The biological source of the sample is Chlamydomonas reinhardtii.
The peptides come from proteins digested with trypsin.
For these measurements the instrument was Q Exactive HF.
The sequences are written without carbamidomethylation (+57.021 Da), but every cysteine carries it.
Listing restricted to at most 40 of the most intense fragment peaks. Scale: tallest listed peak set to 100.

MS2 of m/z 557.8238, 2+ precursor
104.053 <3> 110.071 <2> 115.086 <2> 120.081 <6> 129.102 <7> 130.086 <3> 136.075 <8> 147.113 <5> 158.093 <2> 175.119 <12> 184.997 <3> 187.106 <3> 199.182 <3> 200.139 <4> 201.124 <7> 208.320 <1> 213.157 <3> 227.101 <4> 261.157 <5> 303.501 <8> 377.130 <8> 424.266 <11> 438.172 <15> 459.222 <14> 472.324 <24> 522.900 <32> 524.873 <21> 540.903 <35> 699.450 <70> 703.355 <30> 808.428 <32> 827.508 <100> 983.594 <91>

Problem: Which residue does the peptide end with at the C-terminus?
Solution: R = arginine.

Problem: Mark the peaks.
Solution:
175.119	y1
472.324	y4
699.450	y6
827.508	y7
983.594	y9
158.093	y1-NH3
104.053	imm(M)

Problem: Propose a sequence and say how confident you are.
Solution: MGVQNILALR
Probability: 99%

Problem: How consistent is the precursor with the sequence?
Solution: The expected m/z is 557.8237, making the error +0.2 ppm.

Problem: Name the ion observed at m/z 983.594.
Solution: m/z 983.594 corresponds to y9, i.e. the last 9 residues (GVQNILALR), charge 1+.

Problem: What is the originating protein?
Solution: methylenetetrahydrofolate reductase (NADH) (CHLRE_10g433600v5, A0A2K3DA10), residues 102 to 111.